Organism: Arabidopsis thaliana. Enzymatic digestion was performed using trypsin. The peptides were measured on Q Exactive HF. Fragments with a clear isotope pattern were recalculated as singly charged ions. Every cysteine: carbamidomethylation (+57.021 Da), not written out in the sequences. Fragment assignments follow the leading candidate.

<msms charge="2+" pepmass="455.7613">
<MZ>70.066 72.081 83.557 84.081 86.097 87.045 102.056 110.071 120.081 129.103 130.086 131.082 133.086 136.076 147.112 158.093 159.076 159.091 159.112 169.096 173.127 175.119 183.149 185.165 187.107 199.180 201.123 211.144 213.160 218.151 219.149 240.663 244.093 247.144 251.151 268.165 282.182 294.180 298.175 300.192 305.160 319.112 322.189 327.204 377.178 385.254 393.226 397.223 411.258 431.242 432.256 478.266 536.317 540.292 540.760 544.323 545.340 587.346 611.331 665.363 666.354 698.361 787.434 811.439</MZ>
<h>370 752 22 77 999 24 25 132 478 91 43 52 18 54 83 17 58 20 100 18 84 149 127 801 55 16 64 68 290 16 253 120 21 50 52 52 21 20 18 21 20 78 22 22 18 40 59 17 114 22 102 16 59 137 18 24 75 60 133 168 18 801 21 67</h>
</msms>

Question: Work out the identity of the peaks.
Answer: 175.119 y1 +R, 322.189 y2 +F, 393.226 y3 +A, 540.292 y4 +F, 611.331 y5 +A, 698.361 y6 +S, 811.439 y7 +L, 213.160 b2 +VL, 300.192 b3 +S, 158.093 y1-NH3, 305.160 y2-NH3, 397.223 y7-H2O 2+, 282.182 b3-H2O, 185.165 a2, 131.082 internal SA-CO, 159.076 internal SA, 173.127 internal LS-CO, 201.123 internal LS, 72.081 immonium V, 86.097 immonium L/I, 120.081 immonium F

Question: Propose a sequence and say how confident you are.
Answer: VLSAFAFR, probability 99%

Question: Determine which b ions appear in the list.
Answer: b2 and b3.